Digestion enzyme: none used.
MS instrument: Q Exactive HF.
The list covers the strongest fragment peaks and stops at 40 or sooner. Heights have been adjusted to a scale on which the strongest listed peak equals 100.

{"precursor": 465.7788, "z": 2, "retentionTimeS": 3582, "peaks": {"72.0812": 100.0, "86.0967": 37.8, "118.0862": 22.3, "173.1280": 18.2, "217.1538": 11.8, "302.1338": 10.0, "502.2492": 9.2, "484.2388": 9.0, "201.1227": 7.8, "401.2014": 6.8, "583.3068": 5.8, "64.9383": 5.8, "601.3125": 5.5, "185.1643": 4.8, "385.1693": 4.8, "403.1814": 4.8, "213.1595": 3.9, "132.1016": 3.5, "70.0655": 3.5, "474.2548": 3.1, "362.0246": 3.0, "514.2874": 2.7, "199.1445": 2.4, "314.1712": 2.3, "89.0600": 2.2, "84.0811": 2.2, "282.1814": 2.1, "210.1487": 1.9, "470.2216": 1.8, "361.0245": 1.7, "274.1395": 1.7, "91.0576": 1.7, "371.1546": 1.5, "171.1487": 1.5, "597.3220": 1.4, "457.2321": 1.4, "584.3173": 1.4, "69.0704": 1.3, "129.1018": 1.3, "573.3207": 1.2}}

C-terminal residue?
V (valine).

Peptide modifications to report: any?
Nope.

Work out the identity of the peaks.
118.0862 (y1 +V), 217.1538 (y2 +V), 201.1227 (b2 +SL), 403.1814 (b4 +SD), 502.2492 (b5 +V), 601.3125 (b6 +V), 199.1445 (y2-H2O), 385.1693 (b4-H2O), 484.2388 (b5-H2O), 583.3068 (b6-H2O), 173.1280 (a2), 474.2548 (a5), 573.3207 (a6), 185.1643 (internal VI-CO), 213.1595 (internal VI), 302.1338 (internal SDV), 314.1712 (internal DVV), 401.2014 (internal SDVV), 72.0812 (Imm-V), 86.0967 (Imm-L/I)

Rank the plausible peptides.
SLSDVVIVV 0.99

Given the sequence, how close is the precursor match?
Theoretical m/z = 465.7790, thus error = -0.3 ppm.